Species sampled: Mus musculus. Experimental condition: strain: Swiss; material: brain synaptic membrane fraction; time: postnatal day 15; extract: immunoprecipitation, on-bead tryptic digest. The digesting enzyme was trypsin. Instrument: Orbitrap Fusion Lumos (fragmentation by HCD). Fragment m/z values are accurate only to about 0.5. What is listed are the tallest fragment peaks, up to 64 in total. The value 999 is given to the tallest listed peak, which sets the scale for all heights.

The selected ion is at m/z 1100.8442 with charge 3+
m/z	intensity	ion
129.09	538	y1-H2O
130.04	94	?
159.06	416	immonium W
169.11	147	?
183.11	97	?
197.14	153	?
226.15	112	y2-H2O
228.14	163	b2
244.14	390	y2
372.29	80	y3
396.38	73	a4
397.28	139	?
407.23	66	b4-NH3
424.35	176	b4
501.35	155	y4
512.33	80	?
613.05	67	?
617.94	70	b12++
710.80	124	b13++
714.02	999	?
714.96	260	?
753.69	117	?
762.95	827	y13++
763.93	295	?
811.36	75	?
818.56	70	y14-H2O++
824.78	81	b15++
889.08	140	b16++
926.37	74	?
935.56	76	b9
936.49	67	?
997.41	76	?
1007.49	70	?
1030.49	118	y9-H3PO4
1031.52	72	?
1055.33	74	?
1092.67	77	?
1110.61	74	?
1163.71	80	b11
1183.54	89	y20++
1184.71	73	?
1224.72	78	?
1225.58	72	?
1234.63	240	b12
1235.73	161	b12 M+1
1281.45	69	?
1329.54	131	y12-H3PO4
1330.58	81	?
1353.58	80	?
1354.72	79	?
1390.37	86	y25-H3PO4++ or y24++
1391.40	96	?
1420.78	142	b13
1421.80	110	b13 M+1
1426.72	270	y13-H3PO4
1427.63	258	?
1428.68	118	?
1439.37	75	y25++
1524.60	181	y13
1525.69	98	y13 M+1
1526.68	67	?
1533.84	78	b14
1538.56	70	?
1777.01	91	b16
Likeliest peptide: KVPVPEGLDLDAWINEPPSDS[Phospho]ESEDEKPK
Probability correct: 60%
Not ruled out: KVPVPEGLDLDAWINEPPSDSES[Phospho]EDEKPK 35%
Protein: AP-3 complex subunit delta-1 (Ap3d1, O54774)
Location: 614-642
Taxon: Mus musculus
Measured neutral mass: 3299.511 Da